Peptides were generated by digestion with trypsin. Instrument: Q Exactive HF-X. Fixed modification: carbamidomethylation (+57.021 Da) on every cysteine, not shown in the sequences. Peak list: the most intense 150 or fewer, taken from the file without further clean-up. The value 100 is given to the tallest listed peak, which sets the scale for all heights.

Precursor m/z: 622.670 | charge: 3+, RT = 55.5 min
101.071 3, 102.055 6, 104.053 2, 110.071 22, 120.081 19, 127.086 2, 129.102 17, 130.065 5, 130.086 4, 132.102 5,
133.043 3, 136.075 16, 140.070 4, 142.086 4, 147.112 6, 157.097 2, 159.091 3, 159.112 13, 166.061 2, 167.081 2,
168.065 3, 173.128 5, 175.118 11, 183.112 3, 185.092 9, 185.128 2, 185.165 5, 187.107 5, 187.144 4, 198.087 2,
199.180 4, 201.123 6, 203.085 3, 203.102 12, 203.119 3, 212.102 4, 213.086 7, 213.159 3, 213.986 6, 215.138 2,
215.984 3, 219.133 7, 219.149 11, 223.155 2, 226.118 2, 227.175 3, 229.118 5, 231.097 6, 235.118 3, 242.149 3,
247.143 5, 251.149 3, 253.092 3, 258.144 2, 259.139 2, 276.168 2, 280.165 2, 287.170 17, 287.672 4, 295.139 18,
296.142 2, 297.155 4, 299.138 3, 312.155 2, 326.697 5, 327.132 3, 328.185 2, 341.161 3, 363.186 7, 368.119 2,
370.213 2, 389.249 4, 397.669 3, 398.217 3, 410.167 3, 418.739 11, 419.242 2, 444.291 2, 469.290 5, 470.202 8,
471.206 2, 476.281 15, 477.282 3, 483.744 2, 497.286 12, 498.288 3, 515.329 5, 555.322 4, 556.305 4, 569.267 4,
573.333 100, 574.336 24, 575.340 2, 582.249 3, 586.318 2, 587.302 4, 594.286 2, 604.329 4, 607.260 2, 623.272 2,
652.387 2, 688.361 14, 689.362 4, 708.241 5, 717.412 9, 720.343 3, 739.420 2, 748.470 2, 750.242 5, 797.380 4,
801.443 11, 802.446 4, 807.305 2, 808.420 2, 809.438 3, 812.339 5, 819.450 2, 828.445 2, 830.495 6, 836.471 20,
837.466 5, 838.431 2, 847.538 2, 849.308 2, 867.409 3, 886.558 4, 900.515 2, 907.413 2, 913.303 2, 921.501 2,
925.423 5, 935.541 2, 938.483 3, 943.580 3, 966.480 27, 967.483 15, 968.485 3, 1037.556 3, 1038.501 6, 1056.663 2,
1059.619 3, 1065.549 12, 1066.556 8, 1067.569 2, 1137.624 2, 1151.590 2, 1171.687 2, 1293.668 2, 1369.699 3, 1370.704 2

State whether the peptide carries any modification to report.
Negative.

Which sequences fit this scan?
VFIHPGWEVLDPSITR
How sure: 99%

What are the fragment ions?
102.055  Imm-E
110.071  Imm-H
120.081  Imm-F
157.097  PS-CO internal
159.091  Imm-W
167.081  PS-H2O internal
173.128  SI-CO internal
175.118  y1+
183.112  SI-H2O internal
185.092  PS internal
185.165  VL-CO internal
187.144  IT-CO internal
201.123  SI internal
213.086  DP internal
213.159  VL internal
215.138  IT internal
219.149  a2+
223.155  IH-CO internal
229.118  EV internal
235.118  HP internal
247.143  b2+
251.149  IH internal
259.139  y2-NH3+
276.168  y2+
287.170  y5++
287.672  y5++ M+1
328.185  VLD internal
341.161  PGW internal
389.249  y3+
398.217  FIH internal
469.290  a4+
470.202  PGWE internal
471.206  PGWE internal M+1
476.281  y4+
477.282  y4+ M+1
483.744  b8++
497.286  b4+
498.288  b4+ M+1
555.322  y5-H2O+
556.305  y5-NH3+
569.267  PGWEV internal
573.333  y5+
574.336  y5+ M+1
575.340  y5+ M+2
688.361  y6+
689.362  y6+ M+1
801.443  y7+
802.446  y7+ M+1
900.515  y8+
938.483  a8+
966.480  b8+
967.483  b8+ M+1
968.485  b8+ M+2
1037.556  a9+
1065.549  b9+
1066.556  b9+ M+1
1293.668  b11+
1369.699  y12+
1370.704  y12+ M+1

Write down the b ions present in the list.
b2, b4, b8, b9 and b11.

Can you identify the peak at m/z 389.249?
m/z 389.249 = y3+; the last 3 residues (ITR), charge 1+.

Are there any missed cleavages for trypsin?
No, none.

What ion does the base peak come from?
The identity of the m/z 573.333 peak is y5+: the last 5 residues (PSITR), charge 1+.